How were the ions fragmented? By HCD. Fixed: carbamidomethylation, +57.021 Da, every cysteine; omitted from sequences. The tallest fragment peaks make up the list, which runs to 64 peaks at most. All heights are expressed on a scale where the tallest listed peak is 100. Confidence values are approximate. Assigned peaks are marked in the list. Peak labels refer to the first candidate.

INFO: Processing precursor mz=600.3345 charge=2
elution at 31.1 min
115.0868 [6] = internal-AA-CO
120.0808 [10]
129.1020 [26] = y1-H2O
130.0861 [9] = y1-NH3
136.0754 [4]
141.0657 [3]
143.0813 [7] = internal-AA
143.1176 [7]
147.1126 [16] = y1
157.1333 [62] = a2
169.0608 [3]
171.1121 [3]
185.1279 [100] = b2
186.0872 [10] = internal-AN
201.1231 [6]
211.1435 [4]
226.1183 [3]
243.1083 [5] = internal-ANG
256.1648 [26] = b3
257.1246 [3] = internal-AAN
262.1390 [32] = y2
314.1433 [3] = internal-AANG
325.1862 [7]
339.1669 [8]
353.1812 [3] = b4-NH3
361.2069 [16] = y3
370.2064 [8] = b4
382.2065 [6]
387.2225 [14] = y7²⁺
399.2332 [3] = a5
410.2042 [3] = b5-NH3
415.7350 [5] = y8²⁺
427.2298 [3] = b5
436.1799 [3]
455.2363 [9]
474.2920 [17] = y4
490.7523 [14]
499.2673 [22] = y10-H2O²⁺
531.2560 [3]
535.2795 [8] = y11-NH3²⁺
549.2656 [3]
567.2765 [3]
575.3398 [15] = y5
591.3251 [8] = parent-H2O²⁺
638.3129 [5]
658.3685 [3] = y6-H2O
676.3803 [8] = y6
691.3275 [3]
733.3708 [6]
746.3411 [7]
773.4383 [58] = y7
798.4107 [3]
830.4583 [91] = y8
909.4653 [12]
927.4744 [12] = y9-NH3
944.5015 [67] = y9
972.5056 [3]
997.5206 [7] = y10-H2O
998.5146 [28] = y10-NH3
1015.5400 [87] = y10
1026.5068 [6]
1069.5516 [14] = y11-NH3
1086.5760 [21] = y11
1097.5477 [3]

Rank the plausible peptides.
{"LAANGPTTLVDK": "99%"}

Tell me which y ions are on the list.
y1, y2, y3, y4, y5, y6, y7, y8, y9, y10 and y11.